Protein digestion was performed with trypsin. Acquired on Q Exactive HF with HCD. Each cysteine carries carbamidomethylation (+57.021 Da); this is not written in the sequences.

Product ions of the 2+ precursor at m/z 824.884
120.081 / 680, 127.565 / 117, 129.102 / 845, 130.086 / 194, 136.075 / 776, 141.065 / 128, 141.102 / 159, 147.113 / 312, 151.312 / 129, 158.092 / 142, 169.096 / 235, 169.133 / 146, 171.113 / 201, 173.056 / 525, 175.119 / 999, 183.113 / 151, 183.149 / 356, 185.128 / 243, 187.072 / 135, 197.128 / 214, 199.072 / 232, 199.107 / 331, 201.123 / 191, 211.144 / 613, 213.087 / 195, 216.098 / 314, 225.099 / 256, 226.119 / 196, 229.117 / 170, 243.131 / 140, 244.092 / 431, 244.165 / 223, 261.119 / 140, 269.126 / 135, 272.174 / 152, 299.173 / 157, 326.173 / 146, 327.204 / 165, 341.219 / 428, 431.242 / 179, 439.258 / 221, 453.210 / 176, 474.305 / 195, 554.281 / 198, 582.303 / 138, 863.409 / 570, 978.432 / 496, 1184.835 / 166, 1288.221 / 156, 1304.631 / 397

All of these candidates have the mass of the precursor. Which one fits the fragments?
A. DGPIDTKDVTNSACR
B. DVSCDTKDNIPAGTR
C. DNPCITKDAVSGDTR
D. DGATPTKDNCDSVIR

DGATPTKDNCDSVIR, listed as D.

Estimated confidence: high, 99%
What each peak is: {"y1": 175.119, "y4": 474.305, "y7": 863.409, "y8": 978.432, "y11": 1304.631, "b2": 173.056, "b3": 244.092, "y1-NH3": 158.092, "a3": 216.098, "PTK internal": 327.204}